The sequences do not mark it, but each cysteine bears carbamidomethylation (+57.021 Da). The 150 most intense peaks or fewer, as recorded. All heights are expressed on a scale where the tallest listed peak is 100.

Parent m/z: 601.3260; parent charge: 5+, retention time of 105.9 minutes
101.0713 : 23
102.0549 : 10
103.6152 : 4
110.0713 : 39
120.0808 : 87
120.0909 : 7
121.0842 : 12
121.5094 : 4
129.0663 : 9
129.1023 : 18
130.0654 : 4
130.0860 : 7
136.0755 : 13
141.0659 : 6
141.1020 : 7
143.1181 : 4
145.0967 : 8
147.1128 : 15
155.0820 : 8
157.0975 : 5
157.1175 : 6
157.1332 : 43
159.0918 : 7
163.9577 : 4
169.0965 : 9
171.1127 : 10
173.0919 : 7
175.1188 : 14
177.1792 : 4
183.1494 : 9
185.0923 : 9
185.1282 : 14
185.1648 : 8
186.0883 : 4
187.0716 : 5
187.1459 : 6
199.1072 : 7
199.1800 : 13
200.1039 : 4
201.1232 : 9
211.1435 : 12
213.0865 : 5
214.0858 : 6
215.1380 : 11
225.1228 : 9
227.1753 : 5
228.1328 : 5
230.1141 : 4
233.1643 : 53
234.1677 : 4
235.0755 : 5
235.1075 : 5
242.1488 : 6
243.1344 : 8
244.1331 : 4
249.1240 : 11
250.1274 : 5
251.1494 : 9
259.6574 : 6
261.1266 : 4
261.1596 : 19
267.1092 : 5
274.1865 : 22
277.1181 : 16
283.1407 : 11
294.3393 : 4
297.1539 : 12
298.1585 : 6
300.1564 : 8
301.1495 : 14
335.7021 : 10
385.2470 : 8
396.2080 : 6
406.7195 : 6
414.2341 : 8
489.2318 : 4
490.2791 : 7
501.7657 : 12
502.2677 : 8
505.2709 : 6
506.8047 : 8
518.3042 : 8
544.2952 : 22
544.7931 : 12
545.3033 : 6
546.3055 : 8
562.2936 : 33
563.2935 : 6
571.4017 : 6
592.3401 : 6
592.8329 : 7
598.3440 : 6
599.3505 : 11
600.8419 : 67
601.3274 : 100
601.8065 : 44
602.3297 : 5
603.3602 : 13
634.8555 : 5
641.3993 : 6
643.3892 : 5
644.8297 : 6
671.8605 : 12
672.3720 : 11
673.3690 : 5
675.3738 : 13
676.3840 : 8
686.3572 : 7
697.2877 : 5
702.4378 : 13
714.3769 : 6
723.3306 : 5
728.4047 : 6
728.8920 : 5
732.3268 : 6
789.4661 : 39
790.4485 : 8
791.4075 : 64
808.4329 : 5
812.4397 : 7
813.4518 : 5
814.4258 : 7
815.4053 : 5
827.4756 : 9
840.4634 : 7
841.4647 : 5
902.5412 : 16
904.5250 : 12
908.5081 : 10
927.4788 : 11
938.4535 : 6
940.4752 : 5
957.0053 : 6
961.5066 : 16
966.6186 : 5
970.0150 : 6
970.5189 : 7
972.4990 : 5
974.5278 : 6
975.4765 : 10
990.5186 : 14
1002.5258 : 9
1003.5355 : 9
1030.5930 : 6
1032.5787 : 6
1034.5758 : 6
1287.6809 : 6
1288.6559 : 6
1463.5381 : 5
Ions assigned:
mz,ion
601.3274,prec 5+
120.0808,imm. F
233.1643,a2
110.0713,imm. H
562.2936,y6
261.1596,b2
175.1188,y1
675.3738,y7
121.0842,imm. F M+1
671.8605,y14 2+
546.3055,internal PPITH
812.4397,y8
814.4258,b23 3+
592.8329,y12 2+
406.7195,y8 2+
728.4047,y15 2+
563.2935,y6 M+1
505.2709,y5
244.1331,y5-H2O 2+
234.1677,a2 M+1
230.1141,internal SAA
Candidate: FLPPITHPDAAHLHLTGTGLTHLGSAATR
Assignment confidence: fairly high
Monoisotopic mass: 3001.5886 Da
Precursor error: +1.7 ppm
Matched intensity: 26%
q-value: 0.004
Observed mass: 3001.594 Da
Order not fixed by the main ion series: F1-L2, P3-H14, T16-G17, T18-T21, S25-T28
Probable second peptide in the scan: IPYIDPLDVR [z=2] - b2 211.1435, y2 274.1865, y5 599.3505, y6 714.3769, b8 927.4788, y8 990.5186

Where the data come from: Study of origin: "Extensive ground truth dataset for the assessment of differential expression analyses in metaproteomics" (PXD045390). The proteins had been digested by trypsin. The instrument was Orbitrap Exploris 480, and the fragmentation method was HCD.